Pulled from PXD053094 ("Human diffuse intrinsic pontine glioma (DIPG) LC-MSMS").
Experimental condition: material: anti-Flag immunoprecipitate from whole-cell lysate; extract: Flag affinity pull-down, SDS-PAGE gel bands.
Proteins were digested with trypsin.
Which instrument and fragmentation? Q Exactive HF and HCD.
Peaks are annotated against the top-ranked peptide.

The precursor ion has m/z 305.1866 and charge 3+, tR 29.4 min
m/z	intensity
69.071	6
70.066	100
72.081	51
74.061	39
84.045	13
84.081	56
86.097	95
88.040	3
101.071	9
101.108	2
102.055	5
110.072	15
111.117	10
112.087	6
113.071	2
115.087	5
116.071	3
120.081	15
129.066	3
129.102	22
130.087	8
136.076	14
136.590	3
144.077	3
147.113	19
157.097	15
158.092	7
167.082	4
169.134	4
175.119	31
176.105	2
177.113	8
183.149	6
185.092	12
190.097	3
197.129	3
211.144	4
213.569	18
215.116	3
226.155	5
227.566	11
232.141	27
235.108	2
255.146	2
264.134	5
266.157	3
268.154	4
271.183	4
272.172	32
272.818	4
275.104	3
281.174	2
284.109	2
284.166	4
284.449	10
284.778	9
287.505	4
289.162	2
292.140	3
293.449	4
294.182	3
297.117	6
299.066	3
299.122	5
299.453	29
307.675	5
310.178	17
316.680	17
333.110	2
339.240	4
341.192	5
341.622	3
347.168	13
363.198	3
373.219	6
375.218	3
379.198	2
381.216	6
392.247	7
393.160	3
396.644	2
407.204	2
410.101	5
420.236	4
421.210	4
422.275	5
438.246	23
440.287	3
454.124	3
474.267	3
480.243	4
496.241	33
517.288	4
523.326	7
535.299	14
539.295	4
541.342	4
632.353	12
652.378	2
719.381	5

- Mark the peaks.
  175.119 is y1 +R, 272.172 is y2 +P, 136.590 is y2^2, 373.219 is y3 +T, 474.267 is y4 +T, 226.155 is b2 +KP, 339.240 is b3 +L, 440.287 is b4 +T, 158.092 is y1-NH3, 255.146 is y2-NH3, 422.275 is b4-H2O, 523.326 is b5-H2O, 101.108 is a1, 70.066 is P immonium, 74.061 is T immonium, 84.081 is K-NH3 immonium, 86.097 is L/I immonium, 112.087 is R-NH3 immonium

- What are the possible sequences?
  KPLTTTPR
Confidence in the match: confident, 99%

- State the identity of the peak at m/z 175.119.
  m/z 175.119 represents y1, namely the last residue (R), charge 1+.

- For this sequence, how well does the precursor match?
  -1.4 ppm, based on a calculated m/z of 305.1870.

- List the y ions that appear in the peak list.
  y1, y2, y3 and y4.